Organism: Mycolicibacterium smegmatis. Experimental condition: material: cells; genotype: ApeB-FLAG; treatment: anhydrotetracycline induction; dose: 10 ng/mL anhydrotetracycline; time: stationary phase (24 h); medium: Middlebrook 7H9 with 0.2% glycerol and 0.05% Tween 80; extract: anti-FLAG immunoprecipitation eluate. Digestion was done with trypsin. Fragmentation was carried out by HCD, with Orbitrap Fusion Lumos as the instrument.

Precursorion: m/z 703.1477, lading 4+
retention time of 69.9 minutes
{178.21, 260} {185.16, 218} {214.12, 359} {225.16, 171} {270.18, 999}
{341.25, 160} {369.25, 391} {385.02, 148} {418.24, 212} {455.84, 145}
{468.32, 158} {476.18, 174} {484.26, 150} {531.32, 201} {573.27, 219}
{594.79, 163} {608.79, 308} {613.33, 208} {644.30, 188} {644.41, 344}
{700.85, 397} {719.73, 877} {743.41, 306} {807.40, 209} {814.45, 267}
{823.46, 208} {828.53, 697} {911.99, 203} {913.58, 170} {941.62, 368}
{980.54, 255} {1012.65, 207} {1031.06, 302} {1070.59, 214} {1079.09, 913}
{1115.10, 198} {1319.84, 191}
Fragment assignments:
* 214.12 = int(VN)
* 270.18 = b3
* 341.25 = a4
* 369.25 = b4
* 418.24 = y4
* 468.32 = b5
* 531.32 = y5
* 644.41 = y6
* 719.73 = y21(3+)
* 743.41 = y22(3+)
* 814.45 = y24(3+)
* 828.53 = y8
* 941.62 = y9
* 1012.65 = y10
* 1079.09 = y21(2+)
Peptide call: GVLVVNAPTSNIHSAAEHAIALLLATAR (fairly confident, 90%)
Chemical formula: C124H209N37O37 | Monoisotopic mass: 2808.5610 Da | Cleavages seen: 11 of 27 | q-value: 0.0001 | Protein: D-3-phosphoglycerate dehydrogenase (serA, I7FJ29) | Species: Mycolicibacterium smegmatis | Measured neutral mass: 2808.562 Da | Order taken from the database: G1-L3, P8-H18, A21-L22, A25-R28